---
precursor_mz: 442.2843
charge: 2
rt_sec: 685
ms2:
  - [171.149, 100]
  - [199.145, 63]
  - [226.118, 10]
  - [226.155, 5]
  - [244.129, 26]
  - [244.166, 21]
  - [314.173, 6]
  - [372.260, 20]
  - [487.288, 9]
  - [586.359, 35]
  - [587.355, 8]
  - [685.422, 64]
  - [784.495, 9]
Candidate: VVVVDKPK, high
Mass error: +0.2 ppm; Intensity explained: 95%; Backbone bonds with an ion: 6 of 7; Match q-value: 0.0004; Measured neutral mass: 882.554 Da
Annotated peaks: 171.149 (a2) | 199.145 (b2) | 226.155 (y2-H2O) | 244.129 (internal-DK) | 244.166 (y2) | 314.173 (internal-VVD) | 372.260 (y3) | 487.288 (y4) | 586.359 (y5) | 685.422 (y6) | 784.495 (y7)

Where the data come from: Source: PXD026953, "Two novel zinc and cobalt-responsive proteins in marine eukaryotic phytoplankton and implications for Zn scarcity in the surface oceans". The sample: organism: Thalassiosira pseudonana; strain: CCMP1335; material: whole cells; treatment: cobalt added (no zinc); time: log phase; medium: EDTA-buffered trace metal seawater medium. Cleaved with trypsin. Mass spectrometer: Q Exactive.